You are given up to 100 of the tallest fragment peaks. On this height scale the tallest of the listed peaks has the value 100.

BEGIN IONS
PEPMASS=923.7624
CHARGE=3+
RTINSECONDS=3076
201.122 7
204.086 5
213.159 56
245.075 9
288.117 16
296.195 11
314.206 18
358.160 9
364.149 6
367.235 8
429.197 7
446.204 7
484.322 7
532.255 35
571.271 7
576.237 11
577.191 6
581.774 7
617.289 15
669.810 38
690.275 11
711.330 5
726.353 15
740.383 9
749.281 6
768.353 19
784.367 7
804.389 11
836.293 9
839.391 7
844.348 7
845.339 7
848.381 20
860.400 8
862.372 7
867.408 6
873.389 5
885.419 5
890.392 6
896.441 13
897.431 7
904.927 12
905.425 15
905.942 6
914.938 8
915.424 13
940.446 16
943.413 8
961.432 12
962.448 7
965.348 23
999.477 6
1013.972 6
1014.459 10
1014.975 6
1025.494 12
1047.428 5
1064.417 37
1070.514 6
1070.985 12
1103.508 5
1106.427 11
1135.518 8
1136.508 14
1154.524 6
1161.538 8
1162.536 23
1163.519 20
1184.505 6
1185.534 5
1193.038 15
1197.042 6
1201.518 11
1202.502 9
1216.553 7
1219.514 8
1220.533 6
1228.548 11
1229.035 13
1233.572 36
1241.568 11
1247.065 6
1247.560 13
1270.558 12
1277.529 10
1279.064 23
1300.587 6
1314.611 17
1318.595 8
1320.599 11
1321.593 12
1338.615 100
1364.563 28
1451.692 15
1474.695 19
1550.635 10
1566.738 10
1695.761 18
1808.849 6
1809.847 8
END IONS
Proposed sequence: LVTADENM[+15.9949]AIEDIPSEEKGKENYAS
P(correct): 0.99
Formula: C116H185N29O47S; Precursor error: -1.6 ppm; Protein match: Arrestin C-terminal-like domain-containing protein (A0A7M7QWR0); Location: 357-381; Species: Nasonia vitripennis; Stretches of unproven order: L1-V2, K20-S25
Identified fragments:
m/z 1338.615: y12
m/z 213.159: b2
m/z 669.810: y12++
m/z 1279.064: y23++
m/z 848.381: y15++
m/z 768.353: y7
m/z 314.206: b3
m/z 1695.761: y15
m/z 940.446: y17++
m/z 288.117: int TAD
m/z 1451.692: y13
m/z 726.353: y13++
m/z 1193.038: y21++
m/z 905.425: y16++ iso1
m/z 1136.508: y10-H2O
m/z 1247.560: y23-CH4SO++ iso1
m/z 896.441: y8
m/z 904.927: y16++
m/z 961.432: b9
m/z 1070.985: y19++
m/z 1025.494: y9
m/z 1321.593: y12-NH3
m/z 1270.558: y23-NH3++
m/z 1320.599: y12-H2O
m/z 1228.548: y22++
m/z 296.195: b3-H2O
m/z 1241.568: y11
m/z 1566.738: y14
m/z 358.160: int IED
m/z 245.075: int DE
m/z 367.235: b4-H2O
m/z 1318.595: b12
m/z 943.413: b9-H2O
m/z 1135.518: y20++
m/z 1219.514: y22-H2O++
m/z 1809.847: b17-CH4SO
m/z 897.431: b9-CH4SO
m/z 429.197: int AIED
m/z 839.391: y15-H2O++
m/z 201.122: int VT
m/z 446.204: int NM[+15.9949]AI
m/z 571.271: int PSEEK
m/z 1184.505: y21-NH3++
m/z 1300.587: b12-H2O
m/z 1247.065: y23-CH4SO++
m/z 890.392: b8
m/z 1154.524: y10
m/z 1808.849: y16
m/z 1013.972: y18++
m/z 1103.508: y20-CH4SO++
m/z 1185.534: b11-H2O
m/z 711.330: y6

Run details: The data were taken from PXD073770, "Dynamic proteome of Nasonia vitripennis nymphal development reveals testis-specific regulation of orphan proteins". Organism: Nasonia vitripennis. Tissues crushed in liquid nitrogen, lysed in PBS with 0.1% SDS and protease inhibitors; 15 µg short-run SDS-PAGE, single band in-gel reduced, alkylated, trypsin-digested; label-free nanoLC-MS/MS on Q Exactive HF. The peptides result from digestion with trypsin. Instrument | Q Exactive HF.